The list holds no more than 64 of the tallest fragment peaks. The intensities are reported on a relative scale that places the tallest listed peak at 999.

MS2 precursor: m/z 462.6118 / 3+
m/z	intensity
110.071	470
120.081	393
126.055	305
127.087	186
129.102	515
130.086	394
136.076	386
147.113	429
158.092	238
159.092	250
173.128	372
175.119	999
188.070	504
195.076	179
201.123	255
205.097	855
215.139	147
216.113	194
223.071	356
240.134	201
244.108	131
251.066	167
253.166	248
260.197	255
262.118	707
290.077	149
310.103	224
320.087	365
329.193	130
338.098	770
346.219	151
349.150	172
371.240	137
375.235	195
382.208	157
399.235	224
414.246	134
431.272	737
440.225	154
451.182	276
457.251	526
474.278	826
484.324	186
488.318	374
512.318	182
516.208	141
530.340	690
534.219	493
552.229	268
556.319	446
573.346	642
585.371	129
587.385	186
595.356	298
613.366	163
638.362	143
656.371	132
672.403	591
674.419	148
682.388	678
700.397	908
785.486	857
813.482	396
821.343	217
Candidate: IRELTSLVQK[+43.0058]R
Posterior probability: 90%
Theoretical neutral mass: 1384.8150 Da | Intensity explained: 41% | Cleavages seen: 8 of 10 | Protein match: 40S ribosomal protein S3 (O3P69_017014, A0AAW0TU93) | Observed mass: 1384.814 Da | Residues the ladder does not order: I1-E3
Fragment assignments: 127.09: b2-NH3++; 158.09: y1-NH3; 175.12: y1; 253.17: b2-NH3; 329.19: y2-NH3; 346.22: y2; 371.24: a3; 382.21: b3-NH3; 399.24: b3; 457.25: y3-NH3; 474.28: y3; 484.32: a4; 512.32: b4; 556.32: y4-NH3; 573.35: y4; 585.37: a5; 595.36: b5-H2O; 613.37: b5; 672.40: a6; 682.39: b6-H2O; 700.40: b6; 785.49: a7; 813.48: b7

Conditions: The sample comes from Scylla paramamosain. Digestion: trypsin. The fragmentation method was HCD, and the measurements were made on Orbitrap Fusion Lumos.